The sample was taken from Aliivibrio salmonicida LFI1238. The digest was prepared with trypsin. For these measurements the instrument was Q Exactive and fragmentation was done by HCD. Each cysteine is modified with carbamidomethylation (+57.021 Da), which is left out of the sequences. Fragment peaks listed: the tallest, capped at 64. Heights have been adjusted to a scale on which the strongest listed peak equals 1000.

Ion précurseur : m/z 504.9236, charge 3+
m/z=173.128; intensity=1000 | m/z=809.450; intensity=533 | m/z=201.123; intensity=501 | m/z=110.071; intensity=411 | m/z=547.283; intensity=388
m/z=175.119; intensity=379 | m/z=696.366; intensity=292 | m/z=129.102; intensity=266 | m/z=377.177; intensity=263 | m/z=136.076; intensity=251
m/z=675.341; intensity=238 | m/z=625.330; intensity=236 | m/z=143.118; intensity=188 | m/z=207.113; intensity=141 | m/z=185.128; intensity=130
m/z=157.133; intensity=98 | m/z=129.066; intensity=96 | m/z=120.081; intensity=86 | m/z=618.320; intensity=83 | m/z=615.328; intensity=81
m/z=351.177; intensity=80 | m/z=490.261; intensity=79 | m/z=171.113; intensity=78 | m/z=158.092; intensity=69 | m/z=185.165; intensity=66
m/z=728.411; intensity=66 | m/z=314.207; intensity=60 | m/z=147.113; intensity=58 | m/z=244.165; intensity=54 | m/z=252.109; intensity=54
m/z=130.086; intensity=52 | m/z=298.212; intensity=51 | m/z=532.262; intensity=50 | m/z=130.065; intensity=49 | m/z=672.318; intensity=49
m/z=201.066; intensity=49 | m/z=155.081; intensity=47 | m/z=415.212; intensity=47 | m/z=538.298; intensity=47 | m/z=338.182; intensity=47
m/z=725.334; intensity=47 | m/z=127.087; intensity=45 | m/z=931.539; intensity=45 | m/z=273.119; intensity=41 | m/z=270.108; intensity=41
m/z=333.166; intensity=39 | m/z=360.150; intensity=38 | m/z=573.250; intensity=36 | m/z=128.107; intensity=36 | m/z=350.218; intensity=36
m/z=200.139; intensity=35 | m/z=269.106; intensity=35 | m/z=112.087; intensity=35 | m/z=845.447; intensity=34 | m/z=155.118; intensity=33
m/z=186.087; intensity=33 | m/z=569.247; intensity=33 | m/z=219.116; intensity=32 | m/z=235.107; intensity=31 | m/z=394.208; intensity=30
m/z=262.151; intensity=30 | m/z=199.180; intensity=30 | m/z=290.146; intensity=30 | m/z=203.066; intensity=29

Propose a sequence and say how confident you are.
VNHW(diox)VGLGAGLSDR
Match confidence: 90%
Next best: n/a

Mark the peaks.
{"imm H": 110.071, "y5": 547.283, "y1": 175.119, "y3": 377.177, "y7": 675.341, "y6": 618.320, "b3": 351.177, "y4": 490.261, "y1-NH3": 158.092, "b6": 725.334, "y2-NH3": 273.119, "b3-H2O": 333.166, "y3-NH3": 360.150, "imm R-NH3": 112.087, "y9": 845.447, "internal GAG": 186.087, "b4": 569.247, "y2": 290.146}

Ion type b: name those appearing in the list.
b3, b4 and b6.